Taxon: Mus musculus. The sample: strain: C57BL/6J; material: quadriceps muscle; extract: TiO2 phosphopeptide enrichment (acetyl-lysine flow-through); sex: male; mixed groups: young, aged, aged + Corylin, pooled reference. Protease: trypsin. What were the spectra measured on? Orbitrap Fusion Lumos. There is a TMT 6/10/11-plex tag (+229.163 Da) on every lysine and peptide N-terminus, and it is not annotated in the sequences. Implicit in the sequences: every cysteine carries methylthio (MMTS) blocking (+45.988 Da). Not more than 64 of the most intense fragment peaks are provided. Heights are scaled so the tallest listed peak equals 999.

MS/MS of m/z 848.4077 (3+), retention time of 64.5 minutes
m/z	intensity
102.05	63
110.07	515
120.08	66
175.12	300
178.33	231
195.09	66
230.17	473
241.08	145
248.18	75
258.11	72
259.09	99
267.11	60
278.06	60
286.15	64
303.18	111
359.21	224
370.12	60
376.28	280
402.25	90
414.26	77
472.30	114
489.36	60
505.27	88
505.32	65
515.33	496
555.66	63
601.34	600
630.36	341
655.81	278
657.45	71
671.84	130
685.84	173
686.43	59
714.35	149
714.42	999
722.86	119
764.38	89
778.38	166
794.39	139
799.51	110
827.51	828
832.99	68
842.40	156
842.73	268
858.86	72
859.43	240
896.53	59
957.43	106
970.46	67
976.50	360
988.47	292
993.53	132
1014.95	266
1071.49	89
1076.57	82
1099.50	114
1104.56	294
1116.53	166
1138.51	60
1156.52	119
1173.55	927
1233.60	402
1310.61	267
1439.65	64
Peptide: EIELLCQEHGQENDDLVQR, very high, 99%
Theoretical neutral mass: 2542.1995 Da
Matched intensity: 83%
Backbone bonds with an ion: 17 of 18
From protein: Microtubule-associated protein RP/EB family member 2 (Mapre2, Q8R001)
Position in protein: 273-291
Protein's organism: Mus musculus
Fragment ions:
102.05	63	imm. E
110.07	515	imm. H
120.08	66	n/a
175.12	300	y1
178.33	231	n/a
195.09	66	internal HG
230.17	473	whole tag
241.08	145	n/a
248.18	75	n/a
258.11	72	internal QE
259.09	99	n/a
267.11	60	internal EH
278.06	60	internal CQ
286.15	64	y2-NH3
303.18	111	y2
359.21	224	b1
370.12	60	n/a
376.28	280	n/a
402.25	90	y3
414.26	77	n/a
472.30	114	b2
489.36	60	n/a
505.27	88	n/a
505.32	65	n/a
515.33	496	y4
555.66	63	n/a
601.34	600	b3
630.36	341	y5
655.81	278	y11++
657.45	71	n/a
671.84	130	n/a
685.84	173	b9++
686.43	59	a4
714.35	149	b10++
714.42	999	b4
722.86	119	n/a
764.38	89	n/a
778.38	166	b11++
794.39	139	n/a
799.51	110	a5
827.51	828	b5
832.99	68	n/a
842.40	156	p-H2O+++
842.73	268	p-NH3+++
858.86	72	y14++
859.43	240	y7
896.53	59	n/a
957.43	106	b14++
970.46	67	y8-H2O
976.50	360	b6
988.47	292	y8
993.53	132	n/a
1014.95	266	b15++
1071.49	89	b16++
1076.57	82	a7
1099.50	114	y9-NH3
1104.56	294	b7
1116.53	166	y9
1138.51	60	n/a
1156.52	119	y10-NH3
1173.55	927	y10
1233.60	402	b8
1310.61	267	y11
1439.65	64	y12